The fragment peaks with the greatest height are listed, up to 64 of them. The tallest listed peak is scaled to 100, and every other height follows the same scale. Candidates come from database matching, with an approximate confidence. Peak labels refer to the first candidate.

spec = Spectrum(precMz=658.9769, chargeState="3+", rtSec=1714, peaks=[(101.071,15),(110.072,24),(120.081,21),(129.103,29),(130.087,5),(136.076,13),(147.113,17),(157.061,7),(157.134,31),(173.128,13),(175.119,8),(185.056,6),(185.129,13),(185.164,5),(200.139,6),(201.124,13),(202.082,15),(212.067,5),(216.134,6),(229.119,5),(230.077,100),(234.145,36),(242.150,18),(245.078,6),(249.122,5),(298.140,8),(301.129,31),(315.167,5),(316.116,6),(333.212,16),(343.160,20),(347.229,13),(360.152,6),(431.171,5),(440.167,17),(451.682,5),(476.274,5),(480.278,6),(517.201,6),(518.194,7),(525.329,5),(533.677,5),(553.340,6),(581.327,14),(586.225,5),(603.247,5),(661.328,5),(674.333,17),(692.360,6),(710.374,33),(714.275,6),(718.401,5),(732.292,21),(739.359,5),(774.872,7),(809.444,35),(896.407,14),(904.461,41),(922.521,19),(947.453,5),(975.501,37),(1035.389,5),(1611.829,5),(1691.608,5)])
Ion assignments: 147.113 y1; 234.145 y2; 333.212 y3; 480.278 y4; 581.327 y5; 710.374 y6; 809.444 y7; 922.521 y8; 301.129 b2; 517.201 b4; 732.292 b6; 440.167 b7²⁺; 129.103 y1-H2O; 130.087 y1-NH3; 216.134 y2-H2O; 692.360 y6-H2O; 586.225 b5-H2O; 714.275 b6-H2O; 1035.389 b9-H2O; 518.194 b9-H2O²⁺; 101.071 Imm-Q; 110.072 Imm-H; 120.081 Imm-F; 136.076 Imm-Y
Interpretation: YHESSQM[Oxidation]SSLVETFVSK
Chance of being right: 99%
Other contenders: none close
PTMs: oxidation on M7
Monoisotopic mass: 1973.9041 Da
Error: +2.4 ppm
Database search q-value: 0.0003
Protein match: ATP-dependent RNA helicase DHX29 (DHX29, Q7Z478)
Position in protein: 956-972
Species: Homo sapiens
Neutral mass: 1973.909 Da
Further peaks fit a co-eluting peptide: DNIAGEELELSK, charge 2, m/z 659.34; its peaks: 230.077 b2; 343.160 b3; 347.229 y3; 476.274 y4; 904.461 y8; 975.501 y9

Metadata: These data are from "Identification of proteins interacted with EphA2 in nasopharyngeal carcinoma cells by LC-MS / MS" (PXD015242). Sampled organism(s): Homo sapiens. The sample: strain: 5-8F nasopharyngeal carcinoma cell line; material: cell lysate; health: nasopharyngeal carcinoma; extract: anti-EphA2 co-immunoprecipitate, SDS-PAGE in-gel tryptic digest. The peptides result from digestion with trypsin. Fragment spectra were generated by HCD and measured on Q Exactive.